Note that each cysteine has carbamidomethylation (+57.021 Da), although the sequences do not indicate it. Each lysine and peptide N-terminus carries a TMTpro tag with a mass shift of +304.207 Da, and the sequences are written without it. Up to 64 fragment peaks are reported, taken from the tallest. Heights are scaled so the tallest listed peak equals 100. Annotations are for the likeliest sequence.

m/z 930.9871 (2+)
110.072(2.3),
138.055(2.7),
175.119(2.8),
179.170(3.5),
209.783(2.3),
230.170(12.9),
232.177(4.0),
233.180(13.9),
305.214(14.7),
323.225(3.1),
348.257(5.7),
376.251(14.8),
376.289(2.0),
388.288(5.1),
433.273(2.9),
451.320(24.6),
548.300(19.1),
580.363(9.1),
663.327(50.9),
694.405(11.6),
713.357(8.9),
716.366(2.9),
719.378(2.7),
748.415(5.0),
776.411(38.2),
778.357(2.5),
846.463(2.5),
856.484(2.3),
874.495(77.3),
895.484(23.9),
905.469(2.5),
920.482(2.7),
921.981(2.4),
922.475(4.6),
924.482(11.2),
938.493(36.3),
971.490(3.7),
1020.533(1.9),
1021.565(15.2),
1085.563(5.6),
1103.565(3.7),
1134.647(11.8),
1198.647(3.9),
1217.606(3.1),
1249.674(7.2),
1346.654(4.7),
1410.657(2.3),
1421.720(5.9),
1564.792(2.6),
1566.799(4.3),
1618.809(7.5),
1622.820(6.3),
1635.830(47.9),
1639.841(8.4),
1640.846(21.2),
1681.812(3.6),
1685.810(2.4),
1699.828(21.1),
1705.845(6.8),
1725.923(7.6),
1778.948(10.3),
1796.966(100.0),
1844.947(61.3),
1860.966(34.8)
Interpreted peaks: 451.320 -> y(1) | 580.363 -> y(2) | 694.405 -> y(3) | 938.493 -> y(5) | 1085.563 -> y(6) | 1198.647 -> y(7) | 376.251 -> b(1) | 433.273 -> b(2) | 548.300 -> b(3) | 663.327 -> b(4) | 776.411 -> b(5) | 1020.533 -> b(7) | 1410.657 -> b(10) | 874.495 -> y(5)-CH4SO | 920.482 -> y(5)-H2O | 1021.565 -> y(6)-CH4SO | 1134.647 -> y(7)-CH4SO | 1249.674 -> y(8)-CH4SO | 1421.720 -> y(10)-CH4SO | 905.469 -> b(6)-H2O | 1103.565 -> b(8)-CH4SO | 1217.606 -> b(9)-CH4SO | 1346.654 -> b(10)-CH4SO | 348.257 -> a(1) | 748.415 -> a(5) | 921.981 -> precursor-H2O++ | 922.475 -> precursor-NH3++ | 1860.966 -> precursor | 305.214 -> cleaved tag
Candidates:
#1 AGDDLFPM(ox)NEK: 0.99
Mods: oxidation on M8
Chemical formula: C69[13C]14H131N15[15N]4O26S
Intensity explained: 50%
Cleavages seen: 10 of 10
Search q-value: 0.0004
Protein: aldose reductase (LOC103050065, A0A9F2QV28)
Organism: Python bivittatus
Residues the ladder does not order: none

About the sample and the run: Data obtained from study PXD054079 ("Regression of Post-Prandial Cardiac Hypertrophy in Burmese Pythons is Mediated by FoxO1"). Sampled organism(s): Python bivittatus. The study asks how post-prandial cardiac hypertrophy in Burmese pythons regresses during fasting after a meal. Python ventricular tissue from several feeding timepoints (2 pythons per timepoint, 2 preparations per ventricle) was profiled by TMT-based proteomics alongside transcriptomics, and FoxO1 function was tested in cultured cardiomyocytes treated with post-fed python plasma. Experimental condition: material: heart ventricle tissue; mixed: pooled feeding timepoints (TMT multiplex). Enzymatic digestion was performed using trypsin. Which instrument? Q Exactive HF-X. Where isotope peaks gave a fragment's charge, it was converted to its singly charged m/z.